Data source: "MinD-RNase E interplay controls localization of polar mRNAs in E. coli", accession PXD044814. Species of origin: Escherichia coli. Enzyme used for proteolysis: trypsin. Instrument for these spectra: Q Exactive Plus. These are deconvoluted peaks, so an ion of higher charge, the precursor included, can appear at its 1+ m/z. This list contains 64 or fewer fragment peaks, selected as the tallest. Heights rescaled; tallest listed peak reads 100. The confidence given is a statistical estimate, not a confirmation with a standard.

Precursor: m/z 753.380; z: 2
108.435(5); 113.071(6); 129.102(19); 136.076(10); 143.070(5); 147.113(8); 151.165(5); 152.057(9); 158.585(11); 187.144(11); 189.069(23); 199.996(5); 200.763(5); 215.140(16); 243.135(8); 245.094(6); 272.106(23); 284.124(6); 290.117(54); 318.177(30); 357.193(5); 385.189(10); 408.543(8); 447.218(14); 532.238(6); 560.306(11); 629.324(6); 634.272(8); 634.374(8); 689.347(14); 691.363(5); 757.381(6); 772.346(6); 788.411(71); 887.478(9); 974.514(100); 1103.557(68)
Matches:
1. GMTLESVVELENGK (0.99)
PTMs: none; Chemical formula: C63H108N16O24S; Theoretical neutral mass: 1504.7443 Da; Intensity explained: 80%; Protein's organism: Escherichia coli; Stretches of unproven order: G1-M2, N12-G13
Peak identities: 974.514 = y9; 788.411 = y7; 1103.557 = y10; 290.117 = b3; 318.177 = y3; 272.106 = b3-H2O; 189.069 = b2; 129.102 = y1-H2O; 215.140 = int(TL); 447.218 = y4; 689.347 = y6; 560.306 = y5; 187.144 = int(TL-CO); 385.189 = b4-H2O; 887.478 = y8; 147.113 = y1; 243.135 = int(LE); 532.238 = b5